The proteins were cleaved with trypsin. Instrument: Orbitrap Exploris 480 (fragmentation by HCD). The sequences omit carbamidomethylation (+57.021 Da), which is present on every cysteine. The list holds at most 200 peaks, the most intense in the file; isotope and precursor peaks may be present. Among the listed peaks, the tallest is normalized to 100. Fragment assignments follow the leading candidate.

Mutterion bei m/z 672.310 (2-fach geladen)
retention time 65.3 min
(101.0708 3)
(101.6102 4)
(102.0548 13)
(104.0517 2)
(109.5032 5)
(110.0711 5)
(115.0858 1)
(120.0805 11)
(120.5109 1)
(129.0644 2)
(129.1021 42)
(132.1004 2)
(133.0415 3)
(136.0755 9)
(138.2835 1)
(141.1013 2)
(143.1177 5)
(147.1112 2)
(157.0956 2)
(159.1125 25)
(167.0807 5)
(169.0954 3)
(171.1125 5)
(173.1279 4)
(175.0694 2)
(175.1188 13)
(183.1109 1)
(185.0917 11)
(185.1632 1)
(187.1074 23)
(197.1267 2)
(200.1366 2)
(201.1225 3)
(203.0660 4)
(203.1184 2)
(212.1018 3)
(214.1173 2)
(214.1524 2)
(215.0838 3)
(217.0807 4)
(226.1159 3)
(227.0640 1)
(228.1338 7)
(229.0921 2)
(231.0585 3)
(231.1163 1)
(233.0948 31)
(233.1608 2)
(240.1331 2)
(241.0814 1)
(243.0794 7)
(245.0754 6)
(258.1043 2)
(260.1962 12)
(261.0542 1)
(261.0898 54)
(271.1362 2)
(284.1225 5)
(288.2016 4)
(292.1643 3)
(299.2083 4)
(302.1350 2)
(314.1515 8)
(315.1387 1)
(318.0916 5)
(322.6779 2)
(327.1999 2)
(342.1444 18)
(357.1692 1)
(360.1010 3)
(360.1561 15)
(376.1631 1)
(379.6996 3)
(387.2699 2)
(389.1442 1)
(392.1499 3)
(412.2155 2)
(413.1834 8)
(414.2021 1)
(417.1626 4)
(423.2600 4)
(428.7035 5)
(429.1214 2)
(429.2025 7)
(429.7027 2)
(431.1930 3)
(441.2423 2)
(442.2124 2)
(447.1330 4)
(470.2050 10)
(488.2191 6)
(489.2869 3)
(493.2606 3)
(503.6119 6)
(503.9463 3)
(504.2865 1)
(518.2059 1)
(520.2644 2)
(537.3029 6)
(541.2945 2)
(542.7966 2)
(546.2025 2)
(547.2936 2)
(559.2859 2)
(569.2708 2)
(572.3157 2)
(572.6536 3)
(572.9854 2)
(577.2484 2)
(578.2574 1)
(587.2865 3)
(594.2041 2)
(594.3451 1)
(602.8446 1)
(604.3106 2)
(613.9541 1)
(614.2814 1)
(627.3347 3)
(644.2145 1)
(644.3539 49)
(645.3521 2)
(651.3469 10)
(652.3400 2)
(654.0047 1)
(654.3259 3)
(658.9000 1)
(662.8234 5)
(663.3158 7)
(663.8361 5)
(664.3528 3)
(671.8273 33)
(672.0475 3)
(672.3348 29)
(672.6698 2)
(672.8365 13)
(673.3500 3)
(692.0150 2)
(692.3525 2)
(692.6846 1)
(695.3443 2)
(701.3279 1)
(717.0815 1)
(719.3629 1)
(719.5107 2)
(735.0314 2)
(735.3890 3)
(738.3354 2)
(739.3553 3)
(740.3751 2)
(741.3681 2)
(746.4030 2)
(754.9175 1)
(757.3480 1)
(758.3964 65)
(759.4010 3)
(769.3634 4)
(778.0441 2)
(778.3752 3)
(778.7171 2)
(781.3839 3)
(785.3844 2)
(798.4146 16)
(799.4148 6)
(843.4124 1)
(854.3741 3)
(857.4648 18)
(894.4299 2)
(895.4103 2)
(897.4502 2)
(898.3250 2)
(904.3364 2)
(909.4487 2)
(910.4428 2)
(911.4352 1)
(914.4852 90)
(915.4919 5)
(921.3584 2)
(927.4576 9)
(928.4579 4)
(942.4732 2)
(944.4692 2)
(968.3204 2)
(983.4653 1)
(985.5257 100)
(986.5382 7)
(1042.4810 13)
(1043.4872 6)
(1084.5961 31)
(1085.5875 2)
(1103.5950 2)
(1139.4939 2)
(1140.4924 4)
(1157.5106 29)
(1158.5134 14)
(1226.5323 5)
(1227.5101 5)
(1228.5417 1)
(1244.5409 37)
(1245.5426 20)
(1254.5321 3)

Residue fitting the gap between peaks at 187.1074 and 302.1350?
That is a gap of 115.0276, so it matches aspartate (D) (residue mass 115.0269).

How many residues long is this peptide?
11 residues in total.

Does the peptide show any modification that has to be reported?
No.

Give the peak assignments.
- 102.0548: imm. E
- 120.0805: imm. F
- 132.1004: y1
- 136.0755: imm. Y
- 159.1125: a2
- 169.0954: b2-H2O
- 187.1074: b2
- 260.1962: y2
- 284.1225: b3-H2O
- 302.1350: b3
- 318.0916: internal SDD
- 360.1010: internal DDE
- 376.1631: internal FNN
- 417.1626: b4
- 423.2600: y3
- 447.1330: internal SDDE
- 518.2059: a5
- 537.3029: y4
- 546.2025: b5
- 651.3469: y5
- 781.3839: y6-NH3
- 798.4146: y6
- 799.4148: y6 isotope
- 904.3364: b8-NH3
- 909.4487: y7-H2O
- 921.3584: b8
- 927.4576: y7
- 928.4579: y7 isotope
- 1042.4810: y8
- 1043.4872: y8 isotope
- 1139.4939: y9-H2O
- 1140.4924: y9-NH3
- 1157.5106: y9
- 1158.5134: y9 isotope
- 1226.5323: y10-H2O
- 1227.5101: y10-NH3
- 1244.5409: y10
- 1245.5426: y10 isotope

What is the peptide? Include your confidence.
{"VSDDEFNNYKL": "99%"}

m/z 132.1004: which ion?
That's y1 at m/z 132.1004, in other words the last residue (L), charge 1+.

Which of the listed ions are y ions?
y1, y2, y3, y4, y5, y6, y7, y8, y9 and y10.

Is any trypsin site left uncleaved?
Missed after K10; count 1.

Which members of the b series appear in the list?
b2, b3, b4, b5 and b8.